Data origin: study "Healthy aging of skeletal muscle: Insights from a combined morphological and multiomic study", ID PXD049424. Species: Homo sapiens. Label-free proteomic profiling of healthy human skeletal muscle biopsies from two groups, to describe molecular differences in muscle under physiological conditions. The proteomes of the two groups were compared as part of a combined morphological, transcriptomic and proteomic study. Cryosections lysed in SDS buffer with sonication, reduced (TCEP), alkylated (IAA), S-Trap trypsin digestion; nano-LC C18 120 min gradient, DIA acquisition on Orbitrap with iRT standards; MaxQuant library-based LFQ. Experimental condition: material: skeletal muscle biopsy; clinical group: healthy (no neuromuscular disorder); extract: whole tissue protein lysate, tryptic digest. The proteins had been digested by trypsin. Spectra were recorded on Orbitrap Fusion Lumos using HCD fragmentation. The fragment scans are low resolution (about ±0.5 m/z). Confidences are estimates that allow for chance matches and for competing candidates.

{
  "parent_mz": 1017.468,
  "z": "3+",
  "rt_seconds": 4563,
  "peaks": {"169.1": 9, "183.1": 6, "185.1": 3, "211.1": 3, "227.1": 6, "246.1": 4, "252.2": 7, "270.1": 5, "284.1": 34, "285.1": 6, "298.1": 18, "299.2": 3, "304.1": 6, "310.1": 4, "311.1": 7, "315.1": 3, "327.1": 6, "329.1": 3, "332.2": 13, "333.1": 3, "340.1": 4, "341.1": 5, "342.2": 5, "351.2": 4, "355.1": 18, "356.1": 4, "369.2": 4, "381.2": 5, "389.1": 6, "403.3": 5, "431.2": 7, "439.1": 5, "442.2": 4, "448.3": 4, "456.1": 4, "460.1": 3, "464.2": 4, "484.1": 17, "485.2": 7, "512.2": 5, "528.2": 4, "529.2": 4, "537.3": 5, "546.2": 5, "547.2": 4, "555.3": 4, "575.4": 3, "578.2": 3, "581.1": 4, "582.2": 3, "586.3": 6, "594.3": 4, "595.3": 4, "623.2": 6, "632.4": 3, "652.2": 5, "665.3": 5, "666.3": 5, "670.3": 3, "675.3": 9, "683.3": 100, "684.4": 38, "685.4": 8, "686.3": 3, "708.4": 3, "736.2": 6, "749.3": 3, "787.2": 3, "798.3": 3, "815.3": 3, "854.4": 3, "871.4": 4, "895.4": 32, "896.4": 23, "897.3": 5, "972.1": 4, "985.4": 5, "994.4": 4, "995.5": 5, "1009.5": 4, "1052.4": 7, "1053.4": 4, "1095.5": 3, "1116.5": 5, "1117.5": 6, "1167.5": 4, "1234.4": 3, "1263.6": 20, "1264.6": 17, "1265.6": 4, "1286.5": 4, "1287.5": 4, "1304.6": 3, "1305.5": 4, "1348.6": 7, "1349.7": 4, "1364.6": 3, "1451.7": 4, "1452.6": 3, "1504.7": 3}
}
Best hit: C[Pyro-carbamidomethyl]GPGEPAYVDEPVNMSTPATVPDPPENVK
P(correct): 70%
Close rivals: something else - 30%
What each peak is: b4-H2O^2 169.1, y2 246.1, a3 270.1, b3 298.1, b4 355.1, b4 M+1 356.1, b5 484.1, b5 M+1 485.2, b6 581.1, y5 586.3, b7 652.2, y6-H2O 665.3, y6-NH3 666.3, y6 683.3, y6 M+1 684.4, y7 798.3, b8 815.3, y8 895.4, y8 M+1 896.4, y9 994.4, y10 1095.5, y12 1263.6, y12 M+1 1264.6, y25^2 1348.6, y13 1364.6, y14 1451.7